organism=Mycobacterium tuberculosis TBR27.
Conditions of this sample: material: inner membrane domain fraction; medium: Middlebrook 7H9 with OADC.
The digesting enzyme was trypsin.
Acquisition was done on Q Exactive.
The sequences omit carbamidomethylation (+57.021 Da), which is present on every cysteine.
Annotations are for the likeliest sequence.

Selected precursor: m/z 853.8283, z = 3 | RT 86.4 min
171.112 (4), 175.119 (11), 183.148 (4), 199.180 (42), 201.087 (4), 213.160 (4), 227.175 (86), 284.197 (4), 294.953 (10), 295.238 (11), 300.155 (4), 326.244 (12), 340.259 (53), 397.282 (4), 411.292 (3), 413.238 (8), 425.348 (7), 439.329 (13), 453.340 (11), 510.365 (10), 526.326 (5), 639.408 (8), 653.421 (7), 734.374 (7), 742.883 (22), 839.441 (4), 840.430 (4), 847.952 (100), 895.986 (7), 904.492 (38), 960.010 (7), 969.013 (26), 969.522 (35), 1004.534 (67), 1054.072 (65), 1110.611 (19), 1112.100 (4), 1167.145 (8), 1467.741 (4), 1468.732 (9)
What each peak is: y(1) = 175.119 | y(12)^2 = 742.883 | y(14)^2 = 847.952 | y(15)^2 = 904.492 | y(16)^2 = 969.013 | y(17)^2 = 1004.534 | y(18)^2 = 1054.072 | y(19)^2 = 1110.611 | y(20)^2 = 1167.145 | b(2) = 227.175 | b(3) = 340.259 | b(4) = 453.340 | y(12)-NH3 = 1467.741 | y(12)-NH3^2 = 734.374 | y(14)-NH3^2 = 839.441 | y(15)-NH3^2 = 895.986 | y(16)-H2O^2 = 960.010 | a(2) = 199.180 | a(4) = 425.348 | internal VA = 171.112 | internal AE = 201.087 | internal IV = 213.160 | internal IVA = 284.197 | internal VAE = 300.155 | internal LIV = 326.244 | internal LIVA = 397.282 | internal IVAE = 413.238 | internal LLIV = 439.329 | y(16)^2 13C = 969.522
Putative IDs:
1. LLLIVAELPLPMQNVNEEVLRR (0.90)
Modified residues: none | Formula: C115H199N31O32S | Calculated mass: 2558.4618 Da | Error: +0.5 ppm | Intensity explained: 90% | Bond coverage: 9 of 21 | Protein: Neutral ceramidase (Rv0669c, O06769) | Position in protein: 55-76 | Neutral mass: 2558.463 Da | Residues whose order the peaks leave open: P9-L10, P11-R21